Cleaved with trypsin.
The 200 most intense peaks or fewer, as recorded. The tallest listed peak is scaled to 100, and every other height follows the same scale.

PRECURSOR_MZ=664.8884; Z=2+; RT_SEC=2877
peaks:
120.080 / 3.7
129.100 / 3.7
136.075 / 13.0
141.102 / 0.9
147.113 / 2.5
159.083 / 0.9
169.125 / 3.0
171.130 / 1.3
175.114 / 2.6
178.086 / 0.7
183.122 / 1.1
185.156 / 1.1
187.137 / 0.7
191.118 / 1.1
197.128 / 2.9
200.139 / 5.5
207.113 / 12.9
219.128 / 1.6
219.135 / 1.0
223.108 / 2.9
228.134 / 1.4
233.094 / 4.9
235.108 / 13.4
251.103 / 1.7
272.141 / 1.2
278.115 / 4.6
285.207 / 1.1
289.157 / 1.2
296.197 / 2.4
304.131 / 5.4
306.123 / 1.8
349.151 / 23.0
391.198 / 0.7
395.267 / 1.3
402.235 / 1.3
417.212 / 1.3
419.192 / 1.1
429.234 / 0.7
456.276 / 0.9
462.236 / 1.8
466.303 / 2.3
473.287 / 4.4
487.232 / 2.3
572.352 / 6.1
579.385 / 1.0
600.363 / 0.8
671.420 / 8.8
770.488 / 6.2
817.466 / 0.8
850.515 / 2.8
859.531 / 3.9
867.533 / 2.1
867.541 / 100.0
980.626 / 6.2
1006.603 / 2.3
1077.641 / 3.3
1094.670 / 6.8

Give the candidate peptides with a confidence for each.
AYNLPVVVAINR
Confidence: confident, 99%

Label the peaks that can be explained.
136.075 is imm. Y, 197.128 is internal PV, 200.139 is internal NL-CO, 207.113 is a2, 228.134 is internal NL, 235.108 is b2, 278.115 is internal YN, 296.197 is internal PVV, 349.151 is b3, 391.198 is internal YNL, 395.267 is internal PVVV, 462.236 is b4, 466.303 is internal PVVVA, 473.287 is y4, 572.352 is y5, 579.385 is internal PVVVAI, 671.420 is y6, 770.488 is y7, 850.515 is y8-NH3, 867.541 is y8, 980.626 is y9, 1077.641 is y10-NH3, 1094.670 is y10

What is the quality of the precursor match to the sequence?
Expected m/z 664.8879; deviation +0.8 ppm.

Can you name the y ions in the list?
y4, y5, y6, y7, y8, y9 and y10.

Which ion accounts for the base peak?
At m/z 867.541 the ion is y8, which denotes the last 8 residues (PVVVAINR), charge 1+.

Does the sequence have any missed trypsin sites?
Missed sites: 0.